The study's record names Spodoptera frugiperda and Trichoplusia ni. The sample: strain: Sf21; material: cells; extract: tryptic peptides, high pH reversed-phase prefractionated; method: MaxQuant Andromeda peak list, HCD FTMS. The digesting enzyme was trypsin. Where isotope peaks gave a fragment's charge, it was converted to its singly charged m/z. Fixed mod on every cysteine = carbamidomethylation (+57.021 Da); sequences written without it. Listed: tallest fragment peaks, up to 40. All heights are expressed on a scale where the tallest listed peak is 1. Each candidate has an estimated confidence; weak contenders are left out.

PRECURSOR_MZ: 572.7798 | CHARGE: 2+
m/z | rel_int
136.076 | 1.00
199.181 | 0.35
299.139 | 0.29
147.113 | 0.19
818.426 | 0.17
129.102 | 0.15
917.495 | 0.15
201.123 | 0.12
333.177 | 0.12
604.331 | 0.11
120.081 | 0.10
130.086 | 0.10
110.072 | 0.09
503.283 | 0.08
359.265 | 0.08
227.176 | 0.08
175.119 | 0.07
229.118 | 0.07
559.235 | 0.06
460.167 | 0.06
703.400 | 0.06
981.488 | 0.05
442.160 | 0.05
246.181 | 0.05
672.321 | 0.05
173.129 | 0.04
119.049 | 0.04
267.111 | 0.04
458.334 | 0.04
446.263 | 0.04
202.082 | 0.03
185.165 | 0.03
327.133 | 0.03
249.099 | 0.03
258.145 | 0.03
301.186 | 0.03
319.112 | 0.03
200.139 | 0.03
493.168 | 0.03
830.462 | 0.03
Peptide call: YYDVTGLGEK
Posterior probability: 0.99
Other candidates: none
Modified residues: none
Molecular formula: C52H77N11O18
Calculated monoisotopic mass: 1143.5448 Da
Mass error: +0.2 ppm
Bonds covered: 8 of 9
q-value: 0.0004
Neutral mass: 1143.545 Da
Stretches of unproven order: G8-E9
Identified fragments: y1-H2O at 129.102, y1-NH3 at 130.086, Y immonium at 136.076, y1 at 147.113, internal-VT-CO at 173.129, internal-VT at 201.123, y2-H2O at 258.145, a2 at 299.139, b2 at 327.133, y3 at 333.177, b3 at 442.160, y4 at 446.263, y5 at 503.283, y6 at 604.331, y7 at 703.400, y8 at 818.426, y9 at 981.488